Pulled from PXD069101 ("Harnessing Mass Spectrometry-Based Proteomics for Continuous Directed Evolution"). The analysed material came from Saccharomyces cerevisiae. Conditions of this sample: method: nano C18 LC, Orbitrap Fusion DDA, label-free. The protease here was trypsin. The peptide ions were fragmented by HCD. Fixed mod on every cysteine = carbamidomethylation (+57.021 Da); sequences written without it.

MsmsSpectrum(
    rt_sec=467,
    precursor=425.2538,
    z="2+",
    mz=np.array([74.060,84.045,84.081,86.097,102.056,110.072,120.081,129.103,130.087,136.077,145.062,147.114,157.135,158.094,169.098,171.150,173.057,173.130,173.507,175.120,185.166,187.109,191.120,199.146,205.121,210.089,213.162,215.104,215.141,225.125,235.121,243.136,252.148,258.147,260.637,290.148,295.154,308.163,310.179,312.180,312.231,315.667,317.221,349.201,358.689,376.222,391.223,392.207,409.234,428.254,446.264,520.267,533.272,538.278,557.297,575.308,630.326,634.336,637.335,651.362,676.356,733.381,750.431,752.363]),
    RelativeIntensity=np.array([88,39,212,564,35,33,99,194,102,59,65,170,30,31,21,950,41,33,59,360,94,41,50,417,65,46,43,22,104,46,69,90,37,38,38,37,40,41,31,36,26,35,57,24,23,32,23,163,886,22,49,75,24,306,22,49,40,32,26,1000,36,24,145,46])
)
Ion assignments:
175.120,y1 +R
312.180,y2 +H
409.234,y3 +P
538.278,y4 +E
651.362,y5 +I
750.431,y6 +V
199.146,b2 +VV
312.231,b3 +I
158.094,y1-NH3
295.154,y2-NH3
391.223,y3-H2O
392.207,y3-NH3
520.267,y4-H2O
260.637,y4-H2O++
634.336,y5-NH3
171.150,a2
185.166,int VI-CO
213.162,int VI
215.141,int IE-CO
225.125,int IE-H2O
235.121,int PH
243.136,int IE
84.045,imm(E-H2O)
86.097,imm(L/I)
102.056,imm(E)
110.072,imm(H)
Candidate sequences:
1) VVIEPHR, secure
Modified residues: none | Theoretical neutral mass: 848.4868 Da | Matched intensity: 73% | Backbone bonds with an ion: 6 of 6 | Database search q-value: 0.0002 | Source protein: rRNA 2'-O-methyltransferase fibrillarin (NOP1, P15646) | Location: 86-92 | Organism: Saccharomyces cerevisiae | Neutral mass: 848.493 Da